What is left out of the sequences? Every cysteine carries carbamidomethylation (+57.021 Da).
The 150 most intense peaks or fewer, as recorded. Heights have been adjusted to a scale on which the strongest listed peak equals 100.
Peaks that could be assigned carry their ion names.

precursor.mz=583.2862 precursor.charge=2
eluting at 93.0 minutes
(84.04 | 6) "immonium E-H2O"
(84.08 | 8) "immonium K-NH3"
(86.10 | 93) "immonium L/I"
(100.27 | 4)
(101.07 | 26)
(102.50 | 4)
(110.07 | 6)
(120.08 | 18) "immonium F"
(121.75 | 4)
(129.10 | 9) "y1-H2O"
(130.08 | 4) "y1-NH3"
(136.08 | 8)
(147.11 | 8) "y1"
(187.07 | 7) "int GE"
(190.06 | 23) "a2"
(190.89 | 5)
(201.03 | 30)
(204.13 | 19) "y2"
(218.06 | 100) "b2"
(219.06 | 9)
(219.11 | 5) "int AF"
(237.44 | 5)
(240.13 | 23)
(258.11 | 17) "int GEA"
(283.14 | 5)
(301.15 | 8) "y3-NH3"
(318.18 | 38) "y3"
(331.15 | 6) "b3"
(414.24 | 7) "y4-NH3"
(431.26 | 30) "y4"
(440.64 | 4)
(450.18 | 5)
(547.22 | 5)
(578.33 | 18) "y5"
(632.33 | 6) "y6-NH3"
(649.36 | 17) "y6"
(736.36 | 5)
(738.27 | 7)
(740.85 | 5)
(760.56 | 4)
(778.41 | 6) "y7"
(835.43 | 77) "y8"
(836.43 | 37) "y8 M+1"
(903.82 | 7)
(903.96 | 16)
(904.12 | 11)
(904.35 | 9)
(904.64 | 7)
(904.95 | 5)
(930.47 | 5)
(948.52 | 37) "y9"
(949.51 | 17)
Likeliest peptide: GCLGEAFLNGK [almost certain, 99%]
Mods: only the fixed ones
Chemical formula: C50H80N14O16S
Calculated monoisotopic mass: 1164.5597 Da
Share of listed intensity explained: 71%
Bond coverage: 9 of 10
From protein: Laminin subunit alpha-1 (LAMA1, P25391)
Location: 2270-2280
Residues the ladder does not order: G1-C2

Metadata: The sample was obtained from Homo sapiens. Exosomes secreted by four epithelial ovarian cancer cell lines (OVCAR3, OVCAR433, OVCAR5, SKOV3) were profiled by shotgun proteomics to achieve deep coverage. The exosome proteomes were compared with public exosome data and the NCI 60 cell line proteome; each cell line was sampled at different passages with duplicate injections. Experimental condition: strain: SKOV3; material: exosomes from cell culture; health: epithelial ovarian cancer; method: Q Exactive LC-MS/MS. The digestion used trypsin. Tandem mass spectra were obtained by HCD.